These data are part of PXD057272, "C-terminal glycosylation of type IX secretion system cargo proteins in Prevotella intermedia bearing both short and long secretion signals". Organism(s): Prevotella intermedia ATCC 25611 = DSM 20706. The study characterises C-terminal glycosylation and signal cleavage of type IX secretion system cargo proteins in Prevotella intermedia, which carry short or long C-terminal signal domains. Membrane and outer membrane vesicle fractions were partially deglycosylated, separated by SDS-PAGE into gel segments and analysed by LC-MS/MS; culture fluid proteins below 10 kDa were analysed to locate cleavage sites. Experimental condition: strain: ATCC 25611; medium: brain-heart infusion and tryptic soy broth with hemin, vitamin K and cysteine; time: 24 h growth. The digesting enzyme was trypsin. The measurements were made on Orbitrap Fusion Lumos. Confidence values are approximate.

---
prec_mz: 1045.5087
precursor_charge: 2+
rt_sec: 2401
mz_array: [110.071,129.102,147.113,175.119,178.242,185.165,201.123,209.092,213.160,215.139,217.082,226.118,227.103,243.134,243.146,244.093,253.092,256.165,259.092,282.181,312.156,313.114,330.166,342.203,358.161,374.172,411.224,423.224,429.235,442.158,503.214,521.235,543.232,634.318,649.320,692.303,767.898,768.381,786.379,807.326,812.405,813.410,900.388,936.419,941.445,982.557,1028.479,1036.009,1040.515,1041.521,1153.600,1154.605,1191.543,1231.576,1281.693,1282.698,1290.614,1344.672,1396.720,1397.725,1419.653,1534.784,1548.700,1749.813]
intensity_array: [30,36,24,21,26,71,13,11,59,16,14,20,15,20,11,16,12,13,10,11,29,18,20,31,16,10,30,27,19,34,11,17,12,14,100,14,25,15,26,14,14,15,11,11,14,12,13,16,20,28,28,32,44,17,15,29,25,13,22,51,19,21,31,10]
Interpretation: VLESIEEVYNQHPEFEK, 99%
Calculated monoisotopic mass: 2089.0004 Da
Mass error: +1.2 ppm
Intensity explained: 47%
Cleavages seen: 12 of 16
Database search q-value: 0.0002
Order not shown by the fragments: V1-L2, N10-Q11, P13-E14, F15-E16
Peak labels:
m/z 110.071: imm H
m/z 129.102: y(1)-H2O
m/z 147.113: y(1)
m/z 185.165: a(2)
m/z 213.160: b(2)
m/z 312.156: LES-H2O internal
m/z 330.166: LES internal
m/z 342.203: b(3)
m/z 358.161: EEV internal
m/z 374.172: PEF internal
m/z 411.224: b(4)-H2O
m/z 423.224: y(3)
m/z 429.235: b(4)
m/z 503.214: PEFE internal
m/z 543.232: YNQH internal
m/z 649.320: y(5)
m/z 786.379: y(6)
m/z 1028.479: y(8)
m/z 1191.543: y(9)
m/z 1290.614: y(10)
m/z 1419.653: y(11)
m/z 1548.700: y(12)